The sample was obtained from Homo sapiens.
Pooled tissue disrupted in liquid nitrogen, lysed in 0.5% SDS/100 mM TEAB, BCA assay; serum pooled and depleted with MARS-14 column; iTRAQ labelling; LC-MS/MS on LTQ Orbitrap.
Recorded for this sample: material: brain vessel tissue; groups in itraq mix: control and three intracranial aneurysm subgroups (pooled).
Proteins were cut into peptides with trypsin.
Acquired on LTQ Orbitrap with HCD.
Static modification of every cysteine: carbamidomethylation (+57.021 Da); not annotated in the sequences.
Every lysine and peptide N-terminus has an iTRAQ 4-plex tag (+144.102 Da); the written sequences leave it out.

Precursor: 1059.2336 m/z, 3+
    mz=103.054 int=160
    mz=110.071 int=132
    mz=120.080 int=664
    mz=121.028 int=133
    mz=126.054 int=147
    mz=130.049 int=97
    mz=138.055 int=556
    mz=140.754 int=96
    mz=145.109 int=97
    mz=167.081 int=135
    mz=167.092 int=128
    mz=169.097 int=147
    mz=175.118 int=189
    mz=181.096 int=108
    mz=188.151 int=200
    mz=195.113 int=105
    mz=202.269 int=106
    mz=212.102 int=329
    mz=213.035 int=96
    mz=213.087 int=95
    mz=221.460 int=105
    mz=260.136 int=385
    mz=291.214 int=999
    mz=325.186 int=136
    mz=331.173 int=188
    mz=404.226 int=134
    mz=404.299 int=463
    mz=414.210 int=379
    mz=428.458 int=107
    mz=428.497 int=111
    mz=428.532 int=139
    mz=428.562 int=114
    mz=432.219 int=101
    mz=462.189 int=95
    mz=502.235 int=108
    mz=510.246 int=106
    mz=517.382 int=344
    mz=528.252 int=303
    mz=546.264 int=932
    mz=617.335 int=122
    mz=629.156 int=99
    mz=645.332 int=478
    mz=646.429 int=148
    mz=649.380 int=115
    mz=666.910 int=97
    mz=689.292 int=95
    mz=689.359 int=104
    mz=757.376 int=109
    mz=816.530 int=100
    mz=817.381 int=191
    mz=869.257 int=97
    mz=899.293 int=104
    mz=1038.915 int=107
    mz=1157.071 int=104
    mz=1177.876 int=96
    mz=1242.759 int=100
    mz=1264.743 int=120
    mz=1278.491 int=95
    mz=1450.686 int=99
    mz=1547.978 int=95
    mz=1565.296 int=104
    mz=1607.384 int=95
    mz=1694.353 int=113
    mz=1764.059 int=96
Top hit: DATNVGDEGGFAPNILENKEGLELLK, probability 90%
Mods: only the fixed ones
Theoretical neutral mass: 3174.6774 Da
Error: +0.5 ppm
Explained intensity: 55%
Bonds covered: 11 of 25
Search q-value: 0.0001
Source protein: Alpha-enolase (ENO1, P06733)
Species: Homo sapiens
Neutral mass: 3174.679 Da
Order not fixed by the main ion series: G6-D7, E8-E20, G21-L22
Fragment annotation:
m/z 291.21: y1
m/z 546.26: b4
m/z 120.08: imm(F)
m/z 645.33: b5
m/z 404.30: y2
m/z 260.14: b1
m/z 414.21: b3-H2O
m/z 517.38: y3
m/z 212.10: internal PN
m/z 528.25: b4-H2O
m/z 817.38: b7
m/z 331.17: b2
m/z 646.43: y4
m/z 169.10: internal AP
m/z 325.19: internal PNI
m/z 404.23: a3
m/z 617.34: a5
m/z 432.22: b3
m/z 816.53: y6
m/z 145.11: intact tag